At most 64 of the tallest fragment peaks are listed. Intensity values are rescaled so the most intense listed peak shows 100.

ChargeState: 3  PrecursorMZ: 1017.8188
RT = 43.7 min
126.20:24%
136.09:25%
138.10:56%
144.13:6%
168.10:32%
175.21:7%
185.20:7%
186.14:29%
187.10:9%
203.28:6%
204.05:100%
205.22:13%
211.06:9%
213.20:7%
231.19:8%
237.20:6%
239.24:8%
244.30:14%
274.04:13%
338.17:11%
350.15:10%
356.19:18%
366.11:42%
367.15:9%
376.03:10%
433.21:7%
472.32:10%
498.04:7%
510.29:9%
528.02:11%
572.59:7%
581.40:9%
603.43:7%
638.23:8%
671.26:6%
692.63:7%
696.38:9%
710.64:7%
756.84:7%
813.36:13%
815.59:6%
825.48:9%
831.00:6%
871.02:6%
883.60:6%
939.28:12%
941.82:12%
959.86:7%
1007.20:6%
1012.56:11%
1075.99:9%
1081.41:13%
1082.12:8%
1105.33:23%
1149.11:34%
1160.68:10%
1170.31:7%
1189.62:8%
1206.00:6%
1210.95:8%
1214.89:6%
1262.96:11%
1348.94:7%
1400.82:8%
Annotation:
203.28 y3^2
671.26 y11^2
831.00 y14^2
813.36 y21^3
1262.96 y22^2
1348.94 y24^2
356.19 b3
941.82 b18^2
1160.68 y20-18^2
338.17 b3-18
510.29 b5-18
581.40 b11^2 or y15-18^3
136.09 imm. Y
Suggested sequence: AFHTASVLGNYMVVYGGNVHTHYQEEK
Conf.: fairly high
PTMs: none | Molecular formula: C137H199N37O41S | Monoisotopic mass: 3050.4345 Da | Precursor error: +0.0 ppm | Matched intensity: 17% | Backbone bonds with an ion: 7 of 26 | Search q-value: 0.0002 | Protein match: Multiple epidermal growth factor-like domains protein 8 (MEGF8, Q7Z7M0) | Residues: 449-475 | Organism: Homo sapiens | Observed mass: 3050.435 Da | Order not fixed by the main ion series: A1-H3, T4-A5, V7-V13, V14-G16, G17-N18, V19-Q24, E25-K27

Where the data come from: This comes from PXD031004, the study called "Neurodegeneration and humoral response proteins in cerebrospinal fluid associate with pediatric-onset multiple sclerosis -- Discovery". The sample analysed here came from Homo sapiens. Cleavage enzyme: trypsin. Tandem mass spectra were obtained on Orbitrap Fusion. Fragment m/z values are accurate only to about 0.5.